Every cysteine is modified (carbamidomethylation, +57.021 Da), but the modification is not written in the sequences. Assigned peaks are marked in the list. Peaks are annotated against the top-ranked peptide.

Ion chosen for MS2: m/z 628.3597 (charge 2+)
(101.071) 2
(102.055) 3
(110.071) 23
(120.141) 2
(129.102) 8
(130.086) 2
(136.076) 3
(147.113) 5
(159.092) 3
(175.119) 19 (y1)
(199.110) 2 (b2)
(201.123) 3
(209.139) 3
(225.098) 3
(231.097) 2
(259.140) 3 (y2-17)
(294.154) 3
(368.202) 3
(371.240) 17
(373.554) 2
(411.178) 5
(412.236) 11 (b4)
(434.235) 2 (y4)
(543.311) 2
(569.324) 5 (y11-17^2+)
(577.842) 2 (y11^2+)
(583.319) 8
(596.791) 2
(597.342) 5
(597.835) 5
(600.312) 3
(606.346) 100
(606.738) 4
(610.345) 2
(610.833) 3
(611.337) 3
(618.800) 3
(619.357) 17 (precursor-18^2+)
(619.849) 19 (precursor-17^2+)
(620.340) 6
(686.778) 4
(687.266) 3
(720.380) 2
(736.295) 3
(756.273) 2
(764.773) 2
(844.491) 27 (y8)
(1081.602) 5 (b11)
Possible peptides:
- TPGRPVTLGTTR [0.90]
Modifications: none
Calculated mass: 1254.7044 Da
Precursor mass error: +0.3 ppm
Matched intensity: 31%
Cleavages seen: 5 of 11
Measured neutral mass: 1254.705 Da
Order taken from the database: G3-R4, P5-L8, G9-T11

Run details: The protease used was trypsin. Fragmentation was carried out by HCD, with Orbitrap Exploris 480 as the instrument.